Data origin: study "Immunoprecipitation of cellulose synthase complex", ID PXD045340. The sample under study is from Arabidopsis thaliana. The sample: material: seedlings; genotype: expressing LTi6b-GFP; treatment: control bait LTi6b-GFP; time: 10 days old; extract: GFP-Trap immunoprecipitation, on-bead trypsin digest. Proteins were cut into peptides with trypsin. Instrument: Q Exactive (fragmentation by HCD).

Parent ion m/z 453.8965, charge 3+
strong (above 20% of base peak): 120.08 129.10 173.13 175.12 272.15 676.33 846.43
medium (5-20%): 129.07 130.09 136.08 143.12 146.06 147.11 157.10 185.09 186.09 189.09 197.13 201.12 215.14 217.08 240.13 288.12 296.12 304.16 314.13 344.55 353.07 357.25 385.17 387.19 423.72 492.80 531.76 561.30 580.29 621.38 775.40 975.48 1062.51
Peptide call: SLPSEAVDEKER [0.99]
Error: -0.1 ppm; Intensity explained: 66%; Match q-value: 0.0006; Neutral mass: 1358.668 Da; Specificity: one end was not made by the enzyme; Order taken from the database: S1-L2, E9-K10
Peak annotations: internal PS-CO 157.10, a2 173.13, y1 175.12, internal PS 185.09, internal SE-CO 189.09, b2 201.12, internal SE 217.08, y4-H2O++ 272.15, internal SEA 288.12, internal PSE-H2O 296.12, y2 304.16, internal PSE 314.13, internal PSEA 385.17, y10+++ 387.19, y7++ 423.72, y9++ 531.76, y4 561.30, y10++ 580.29, y5 676.33, y6 775.40, y7 846.43, y8 975.48, y9 1062.51